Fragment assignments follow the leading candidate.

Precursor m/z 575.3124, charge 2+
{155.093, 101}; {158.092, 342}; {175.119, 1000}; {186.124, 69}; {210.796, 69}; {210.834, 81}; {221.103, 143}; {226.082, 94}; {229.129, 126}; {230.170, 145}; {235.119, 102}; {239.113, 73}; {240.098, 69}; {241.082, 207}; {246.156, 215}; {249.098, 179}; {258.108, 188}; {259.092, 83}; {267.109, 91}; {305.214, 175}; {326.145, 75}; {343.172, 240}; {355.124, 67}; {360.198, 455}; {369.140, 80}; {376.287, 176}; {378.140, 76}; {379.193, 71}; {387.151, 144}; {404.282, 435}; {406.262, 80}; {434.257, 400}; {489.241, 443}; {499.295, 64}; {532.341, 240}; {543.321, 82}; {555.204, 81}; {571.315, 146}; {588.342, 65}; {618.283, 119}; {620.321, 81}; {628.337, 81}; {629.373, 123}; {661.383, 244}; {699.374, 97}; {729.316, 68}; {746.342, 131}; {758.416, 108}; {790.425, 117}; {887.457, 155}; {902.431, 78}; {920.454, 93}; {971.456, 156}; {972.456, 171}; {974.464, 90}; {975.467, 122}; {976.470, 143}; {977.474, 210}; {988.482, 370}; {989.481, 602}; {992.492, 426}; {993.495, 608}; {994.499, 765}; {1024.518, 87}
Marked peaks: y1 = 175.119; y2 = 246.156; y3 = 360.198; y4 = 489.241; y5 = 618.283; y6 = 746.342; b1 = 404.282; b2 = 532.341; b3 = 661.383; b4 = 790.425; y1-17 = 158.092; y2-17 = 229.129; y3-17 = 343.172; y6-17 = 729.316; a1 = 376.287; internal-QEE-18 = 369.140; internal-QEE = 387.151; intact tag = 305.214
Leading candidate: (tmtpro)-VQEENAR
Estimated confidence: firm, 99%
PTMs: a TMTpro tag on the N-terminus; Elemental formula: C41[13C]7H81N13[15N]2O17; Bonds covered: 6 of 6; Measured neutral mass: 1148.610 Da; Residues whose order the peaks leave open: none
Looks chimeric with: (tmtpro)-EHQHEEIQNVR/3 at m/z 574.97, with b2 = 571.315; y5 = 629.373; b3 = 699.374; y6 = 758.416; y7 = 887.457; y8 = 1024.518

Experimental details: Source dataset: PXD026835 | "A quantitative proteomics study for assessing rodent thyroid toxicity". The sample comes from Rattus norvegicus. Experimental condition: strain: Wistar (RjHan:WI), male; material: liver; fraction: 2. Proteins were digested with trypsin. Precursors were fragmented using HCD; instrument: Q Exactive HF.